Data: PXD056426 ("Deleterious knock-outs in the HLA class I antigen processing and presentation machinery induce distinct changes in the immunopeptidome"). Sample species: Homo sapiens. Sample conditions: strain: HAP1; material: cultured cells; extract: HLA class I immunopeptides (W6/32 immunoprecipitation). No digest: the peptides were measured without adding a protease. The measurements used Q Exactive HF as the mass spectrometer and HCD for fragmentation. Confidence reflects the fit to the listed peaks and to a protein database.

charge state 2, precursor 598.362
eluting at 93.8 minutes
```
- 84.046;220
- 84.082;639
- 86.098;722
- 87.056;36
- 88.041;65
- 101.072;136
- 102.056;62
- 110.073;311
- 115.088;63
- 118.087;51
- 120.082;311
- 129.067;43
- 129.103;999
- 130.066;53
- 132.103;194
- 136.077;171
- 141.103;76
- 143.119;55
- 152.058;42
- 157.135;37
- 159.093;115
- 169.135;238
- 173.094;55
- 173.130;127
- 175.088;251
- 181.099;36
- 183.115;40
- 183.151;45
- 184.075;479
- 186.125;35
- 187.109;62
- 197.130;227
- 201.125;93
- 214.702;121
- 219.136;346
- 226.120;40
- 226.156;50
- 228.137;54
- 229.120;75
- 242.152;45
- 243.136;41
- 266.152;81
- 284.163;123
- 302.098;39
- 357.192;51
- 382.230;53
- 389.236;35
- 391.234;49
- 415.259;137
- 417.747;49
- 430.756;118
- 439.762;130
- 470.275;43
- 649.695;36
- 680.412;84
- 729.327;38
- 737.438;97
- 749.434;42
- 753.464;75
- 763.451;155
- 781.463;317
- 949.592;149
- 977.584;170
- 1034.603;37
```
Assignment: AERLPLTPVSL, very strong
Elemental formula: C54H94N14O16; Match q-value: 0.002; From protein: Oncostatin-M-specific receptor subunit beta (OSMR, Q99650); Residues: 27-37; Precursor neutral mass: 1194.709 Da
Marked peaks: imm. L/I = 86.10, y2 = 219.14, b7 = 781.46, imm. E-H2O = 84.05, y1 = 132.10, b9 = 977.58, b7-H2O = 763.45, a9 = 949.59, y4 = 415.26, b8²⁺ = 439.76, internal-PVS = 284.16, b8-H2O²⁺ = 430.76, y2-H2O = 201.13, b6 = 680.41, internal-PVS-H2O = 266.15, a7 = 753.46, imm. E = 102.06, a2 = 173.09, b7-H2O²⁺ = 382.23, b3 = 357.19, b7²⁺ = 391.23, b4 = 470.28